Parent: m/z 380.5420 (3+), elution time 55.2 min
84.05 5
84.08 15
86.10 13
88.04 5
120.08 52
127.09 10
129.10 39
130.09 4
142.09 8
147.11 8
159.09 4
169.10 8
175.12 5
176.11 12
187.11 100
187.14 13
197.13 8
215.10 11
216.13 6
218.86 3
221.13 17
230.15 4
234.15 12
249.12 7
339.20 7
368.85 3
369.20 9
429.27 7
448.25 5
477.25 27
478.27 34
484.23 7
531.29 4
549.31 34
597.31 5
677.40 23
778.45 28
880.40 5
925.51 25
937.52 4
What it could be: {"DVFTKAPFSK": "99%"}
Mods: none
Share of listed intensity explained: 75%
Explained peaks: 147.11 is y_1; 234.15 is y_2; 478.27 is y_4; 549.31 is y_5; 677.40 is y_6; 339.20 is y_6^2; 778.45 is y_7; 925.51 is y_8; 215.10 is b_2; 129.10 is y_1-H2O; 130.09 is y_1-NH3; 216.13 is y_2-H2O; 531.29 is y_5-H2O; 88.04 is a_1; 187.11 is a_2; 169.10 is internal AP; 221.13 is internal FT-CO; 230.15 is internal TK; 249.12 is internal FT; 448.25 is internal FTKA; 84.08 is K-NH3 immonium; 120.08 is F immonium

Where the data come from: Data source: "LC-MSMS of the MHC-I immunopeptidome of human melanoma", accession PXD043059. The sample originates from Homo sapiens. Sample details: extract: MHC class I immunoprecipitated peptides. No enzymatic digestion preceded the measurement of these peptides. Tandem mass spectra were obtained on orbitrap.